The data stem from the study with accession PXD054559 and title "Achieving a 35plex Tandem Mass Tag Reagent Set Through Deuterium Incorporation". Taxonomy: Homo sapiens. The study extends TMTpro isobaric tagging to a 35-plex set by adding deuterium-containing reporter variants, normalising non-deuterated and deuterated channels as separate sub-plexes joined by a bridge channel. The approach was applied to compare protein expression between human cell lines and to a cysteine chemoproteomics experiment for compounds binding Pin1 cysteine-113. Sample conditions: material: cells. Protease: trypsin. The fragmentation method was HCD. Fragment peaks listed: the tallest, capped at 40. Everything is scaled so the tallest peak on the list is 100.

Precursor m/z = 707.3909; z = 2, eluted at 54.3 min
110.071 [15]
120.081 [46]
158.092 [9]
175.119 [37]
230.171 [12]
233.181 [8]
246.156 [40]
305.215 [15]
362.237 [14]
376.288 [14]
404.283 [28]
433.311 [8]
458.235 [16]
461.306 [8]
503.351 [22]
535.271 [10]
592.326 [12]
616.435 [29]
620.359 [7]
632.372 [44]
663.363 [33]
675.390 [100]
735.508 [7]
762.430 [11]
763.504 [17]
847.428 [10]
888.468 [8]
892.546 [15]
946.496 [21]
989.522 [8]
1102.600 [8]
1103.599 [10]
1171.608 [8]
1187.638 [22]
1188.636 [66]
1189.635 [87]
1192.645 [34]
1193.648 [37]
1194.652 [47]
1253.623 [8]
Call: [+304.2071]-VVLFEM[+15.9949]EAR, firm, 99%
Mods: a TMTpro tag on the N-terminus and oxidation on M6
Chemical formula: C57[13C]7H105N13[15N]2O18S
Calculated mass: 1412.7658 Da
Bonds covered: 7 of 8
Source protein: Copine-3 (CPNE3, O75131)
Protein positions: 140-148
Species: Homo sapiens
Measured neutral mass: 1412.767 Da
Order not shown by the fragments: M6-E7
Ions assigned: 175.119 [y1+] | 246.156 [y2+] | 404.283 [b1+] | 503.351 [b2+] | 616.435 [b3+] | 763.504 [b4+] | 892.546 [b5+] | 158.092 [y1-NH3+] | 458.235 [y4-CH4SO+] | 847.428 [y7-CH4SO+] | 946.496 [y8-CH4SO+] | 376.288 [a1+] | 735.508 [a4+] | 675.390 [prec-CH4SO++] | 120.081 [F immonium] | 305.215 [whole tag]